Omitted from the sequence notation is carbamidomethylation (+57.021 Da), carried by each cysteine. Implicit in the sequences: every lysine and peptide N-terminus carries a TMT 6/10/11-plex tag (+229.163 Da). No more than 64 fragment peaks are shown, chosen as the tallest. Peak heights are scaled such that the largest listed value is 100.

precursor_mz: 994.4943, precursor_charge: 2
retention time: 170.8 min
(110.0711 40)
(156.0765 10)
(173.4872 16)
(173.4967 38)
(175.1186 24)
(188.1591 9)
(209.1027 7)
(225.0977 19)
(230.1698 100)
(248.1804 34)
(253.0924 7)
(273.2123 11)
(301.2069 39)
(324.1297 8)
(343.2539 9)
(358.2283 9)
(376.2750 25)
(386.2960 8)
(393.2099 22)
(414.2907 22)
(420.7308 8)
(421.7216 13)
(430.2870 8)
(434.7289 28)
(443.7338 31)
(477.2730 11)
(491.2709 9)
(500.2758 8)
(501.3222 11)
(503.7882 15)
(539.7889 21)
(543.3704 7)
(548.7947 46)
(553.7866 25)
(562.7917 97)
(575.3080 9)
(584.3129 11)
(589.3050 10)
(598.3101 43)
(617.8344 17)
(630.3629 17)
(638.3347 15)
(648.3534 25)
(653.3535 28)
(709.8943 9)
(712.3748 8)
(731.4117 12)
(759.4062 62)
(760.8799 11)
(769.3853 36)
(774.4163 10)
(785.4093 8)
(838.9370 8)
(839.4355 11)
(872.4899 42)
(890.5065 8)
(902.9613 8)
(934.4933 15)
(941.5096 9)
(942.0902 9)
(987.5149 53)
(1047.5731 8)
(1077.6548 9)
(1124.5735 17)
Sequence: AISEELDHALNDMTSI [0.99]
Modified residues: only the fixed ones
Calculated monoisotopic mass: 1986.9771 Da
Error: -1.5 ppm
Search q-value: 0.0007
Precursor neutral mass: 1986.974 Da
Order not shown by the fragments: L10-D12, M13-I16
Explained peaks:
tag ion 230.1698
b8^2 562.7917
b5 759.4062
b7 987.5149
b9^2 598.3101
b6 872.4899
H immonium 110.0711
b1 301.2069
b12^2 769.3853
b8-H2O^2 553.7866
b2 414.2907
DH-CO internal 225.0977
b4 630.3629
b8 1124.5735
a5 731.4117
b12-NH3^2 760.8799
b3 501.3222
a1 273.2123
b9-H2O^2 589.3050
a2 386.2960
DHA internal 324.1297
DH internal 253.0924
HA internal 209.1027

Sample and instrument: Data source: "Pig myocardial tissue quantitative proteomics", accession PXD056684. Sampled organism(s): Sus scrofa domesticus. Recorded for this sample: strain: Large White; material: myocardial tissue. Protease used: trypsin. Fragmentation by HCD; spectra measured on Orbitrap Fusion.